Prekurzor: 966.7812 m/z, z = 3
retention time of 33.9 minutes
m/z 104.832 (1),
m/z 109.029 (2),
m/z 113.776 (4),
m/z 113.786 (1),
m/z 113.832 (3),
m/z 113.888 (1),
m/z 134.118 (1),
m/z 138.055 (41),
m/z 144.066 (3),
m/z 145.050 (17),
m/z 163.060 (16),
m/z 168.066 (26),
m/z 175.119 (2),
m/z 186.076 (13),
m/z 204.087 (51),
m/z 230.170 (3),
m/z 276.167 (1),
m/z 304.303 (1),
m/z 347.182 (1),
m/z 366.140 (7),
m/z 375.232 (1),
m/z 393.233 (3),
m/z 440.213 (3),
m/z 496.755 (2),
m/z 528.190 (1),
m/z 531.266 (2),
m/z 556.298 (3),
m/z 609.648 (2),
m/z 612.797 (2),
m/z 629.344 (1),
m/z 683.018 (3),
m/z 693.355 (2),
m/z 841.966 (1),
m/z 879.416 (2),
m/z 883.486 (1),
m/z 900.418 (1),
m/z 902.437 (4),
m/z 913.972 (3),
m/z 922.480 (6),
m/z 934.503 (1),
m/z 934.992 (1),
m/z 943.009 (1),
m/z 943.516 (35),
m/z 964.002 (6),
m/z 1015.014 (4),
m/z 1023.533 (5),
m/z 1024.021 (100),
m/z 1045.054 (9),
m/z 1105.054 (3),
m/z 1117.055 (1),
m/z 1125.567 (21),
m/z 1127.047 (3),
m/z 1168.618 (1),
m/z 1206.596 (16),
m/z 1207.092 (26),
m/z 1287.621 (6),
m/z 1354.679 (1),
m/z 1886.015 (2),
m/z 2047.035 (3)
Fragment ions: [(138.055, "HexNAc fragment oxonium"), (144.066, "HexNAc fragment oxonium"), (168.066, "HexNAc-2H2O oxonium"), (175.119, "y1"), (186.076, "HexNAc-H2O oxonium"), (204.087, "HexNAc oxonium"), (230.170, "cleaved tag"), (276.167, "y2"), (347.182, "b3^2+"), (366.140, "HexHexNAc oxonium"), (375.232, "y3"), (393.233, "b1"), (440.213, "b5^2+"), (496.755, "b6^2+"), (528.190, "Hex2HexNAc oxonium"), (531.266, "b7-18^2+"), (556.298, "b2"), (612.797, "b8-18^2+"), (683.018, "Y1^3+"), (693.355, "b3"), (879.416, "b5"), (922.480, "Y0^2+"), (1024.021, "Y1^2+"), (1125.567, "Y2^2+"), (1206.596, "Y3^2+"), (1207.092, "Y3^2+ M+1"), (1287.621, "Y4^2+"), (2047.035, "Y1")]
Possible peptides:
#1 [+229.1629]-YYHGELSYLN[+1054.3700]VTR, 0.90
Monoisotopic mass: 2897.3168 Da; Organism: Rattus norvegicus

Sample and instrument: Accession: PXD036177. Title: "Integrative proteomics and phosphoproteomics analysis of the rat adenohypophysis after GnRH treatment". The sample was taken from Rattus norvegicus. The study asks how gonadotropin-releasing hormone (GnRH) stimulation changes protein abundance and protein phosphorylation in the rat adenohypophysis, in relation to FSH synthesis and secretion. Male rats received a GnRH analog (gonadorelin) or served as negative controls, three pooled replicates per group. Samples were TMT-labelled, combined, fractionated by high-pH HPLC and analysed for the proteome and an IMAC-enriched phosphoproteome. Sample conditions: material: adenohypophysis; multiplexed conditions: negative control and GnRH (gonadorelin) treated. For digestion, trypsin was used. Note that the data were acquired on Q Exactive HF with HCD fragmentation.